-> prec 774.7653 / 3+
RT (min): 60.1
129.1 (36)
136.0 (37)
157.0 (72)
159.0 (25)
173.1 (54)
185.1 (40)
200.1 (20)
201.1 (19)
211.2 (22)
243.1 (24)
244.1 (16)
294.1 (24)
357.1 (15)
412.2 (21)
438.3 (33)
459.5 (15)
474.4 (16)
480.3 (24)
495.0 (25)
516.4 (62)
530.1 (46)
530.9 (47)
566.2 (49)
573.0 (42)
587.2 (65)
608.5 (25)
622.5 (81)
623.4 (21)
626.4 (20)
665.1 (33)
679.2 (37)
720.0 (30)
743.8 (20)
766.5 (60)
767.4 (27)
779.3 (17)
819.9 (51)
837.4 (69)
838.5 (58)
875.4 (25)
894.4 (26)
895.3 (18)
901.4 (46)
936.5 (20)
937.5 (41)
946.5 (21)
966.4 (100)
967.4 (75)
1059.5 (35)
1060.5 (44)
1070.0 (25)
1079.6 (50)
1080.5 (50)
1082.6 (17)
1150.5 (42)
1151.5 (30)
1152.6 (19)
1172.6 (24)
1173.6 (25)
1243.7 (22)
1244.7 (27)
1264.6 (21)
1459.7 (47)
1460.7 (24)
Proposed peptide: AIKARNEYLLALEATNASVFK
Conf.: 0.99
Theoretical neutral mass: 2321.2743 Da | Mass error: -0.1 ppm | Matched intensity: 46% | Bond coverage: 10 of 20 | Species: Mus musculus | Residues the ladder does not order: A1-I2, K3-Y8, T15-A17, S18-V19, F20-K21
Ions assigned:
129.1 (36) [y1-H2O]
136.0 (37) [imm Y]
157.0 (72) [a2]
159.0 (25) [unassigned]
173.1 (54) [unassigned]
185.1 (40) [b2]
200.1 (20) [unassigned]
201.1 (19) [unassigned]
211.2 (22) [unassigned]
243.1 (24) [unassigned]
244.1 (16) [unassigned]
294.1 (24) [y2]
357.1 (15) [unassigned]
412.2 (21) [unassigned]
438.3 (33) [unassigned]
459.5 (15) [unassigned]
474.4 (16) [unassigned]
480.3 (24) [y4]
495.0 (25) [unassigned]
516.4 (62) [unassigned]
530.1 (46) [unassigned]
530.9 (47) [unassigned]
566.2 (49) [unassigned]
573.0 (42) [unassigned]
587.2 (65) [b10++]
608.5 (25) [unassigned]
622.5 (81) [b11++]
623.4 (21) [unassigned]
626.4 (20) [a6]
665.1 (33) [unassigned]
679.2 (37) [b12++]
720.0 (30) [unassigned]
743.8 (20) [b13++]
766.5 (60) [y7]
767.4 (27) [y7 13C]
779.3 (17) [b14++]
819.9 (51) [unassigned]
837.4 (69) [y8]
838.5 (58) [unassigned]
875.4 (25) [unassigned]
894.4 (26) [unassigned]
895.3 (18) [unassigned]
901.4 (46) [unassigned]
936.5 (20) [unassigned]
937.5 (41) [unassigned]
946.5 (21) [b8]
966.4 (100) [y9]
967.4 (75) [y9 13C]
1059.5 (35) [b9]
1060.5 (44) [unassigned]
1070.0 (25) [y19++]
1079.6 (50) [y10]
1080.5 (50) [unassigned]
1082.6 (17) [unassigned]
1150.5 (42) [y11]
1151.5 (30) [y11 13C]
1152.6 (19) [unassigned]
1172.6 (24) [b10]
1173.6 (25) [unassigned]
1243.7 (22) [b11]
1244.7 (27) [unassigned]
1264.6 (21) [unassigned]
1459.7 (47) [unassigned]
1460.7 (24) [unassigned]

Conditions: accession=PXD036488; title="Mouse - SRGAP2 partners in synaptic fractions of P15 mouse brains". The analysed material came from Mus musculus. The sample: strain: Swiss; material: brain synaptic membrane fraction; time: postnatal day 15; extract: co-immunoprecipitation, on-bead tryptic digest. Enzyme: trypsin. These are HCD spectra acquired on Orbitrap Fusion. MS2 resolution: low (0.5 m/z tolerance).